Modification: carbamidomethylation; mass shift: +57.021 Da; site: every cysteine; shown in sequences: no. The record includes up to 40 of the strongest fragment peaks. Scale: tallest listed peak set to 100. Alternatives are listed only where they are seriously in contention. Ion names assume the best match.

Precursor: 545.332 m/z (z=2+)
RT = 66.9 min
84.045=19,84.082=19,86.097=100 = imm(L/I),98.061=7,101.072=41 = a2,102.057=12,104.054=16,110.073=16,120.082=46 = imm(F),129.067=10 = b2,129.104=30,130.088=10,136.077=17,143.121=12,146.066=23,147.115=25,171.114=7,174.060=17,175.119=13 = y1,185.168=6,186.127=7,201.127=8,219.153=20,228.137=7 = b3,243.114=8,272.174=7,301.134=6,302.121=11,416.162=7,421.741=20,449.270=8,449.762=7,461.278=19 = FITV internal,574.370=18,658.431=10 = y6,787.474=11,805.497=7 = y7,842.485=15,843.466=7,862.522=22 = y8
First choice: GAVGFITVVAR
Chance of being right: 80%
Measured neutral mass: 1088.649 Da

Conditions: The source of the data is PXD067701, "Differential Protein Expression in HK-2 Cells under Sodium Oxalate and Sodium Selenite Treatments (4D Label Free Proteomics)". Taxon: Homo sapiens. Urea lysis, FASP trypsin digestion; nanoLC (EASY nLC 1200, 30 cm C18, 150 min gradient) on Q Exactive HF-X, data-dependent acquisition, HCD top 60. Cleaved with trypsin. MS2 fragmentation method: HCD.